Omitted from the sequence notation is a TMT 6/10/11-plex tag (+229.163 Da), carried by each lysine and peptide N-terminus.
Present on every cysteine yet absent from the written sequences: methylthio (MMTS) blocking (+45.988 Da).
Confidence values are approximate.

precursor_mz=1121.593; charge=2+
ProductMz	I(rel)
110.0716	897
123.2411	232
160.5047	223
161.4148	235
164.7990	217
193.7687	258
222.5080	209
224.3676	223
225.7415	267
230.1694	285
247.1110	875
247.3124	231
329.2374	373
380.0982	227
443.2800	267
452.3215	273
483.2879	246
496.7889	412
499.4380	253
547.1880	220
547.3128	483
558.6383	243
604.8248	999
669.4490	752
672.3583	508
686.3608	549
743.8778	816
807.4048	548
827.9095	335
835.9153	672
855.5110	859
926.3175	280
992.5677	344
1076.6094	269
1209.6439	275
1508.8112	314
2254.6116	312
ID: VNLIGEHTDYNQGLVLPM (very strong, 99%)
Modified residues: only the fixed ones
Formula: C97[13C]4H161N24[15N]O30S
Calculated mass: 2241.1666 Da
Explained intensity: 50%
Bonds covered: 10 of 17
Organism: Oryctolagus cuniculus
Termini: one end was not made by the enzyme
Fragment ions: b9++ at 604.8248, H immonium at 110.0716, y2 at 247.1110, b6 at 855.5110, b4 at 669.4490, b13++ at 835.9153, b10++ at 686.3608, b12++ at 807.4048, b1 at 329.2374, b7 at 992.5677, tag ion at 230.1694, b2 at 443.2800

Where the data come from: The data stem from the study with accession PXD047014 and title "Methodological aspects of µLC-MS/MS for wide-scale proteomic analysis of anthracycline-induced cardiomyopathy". The biological source of the sample is Oryctolagus cuniculus. Recorded for this sample: strain: New Zealand White; material: left ventricular myocardium; tmt channels: daunorubicin-treated and saline control, 3 animals each. The peptides come from proteins digested with trypsin. Instrument = Q Exactive; fragmentation = HCD.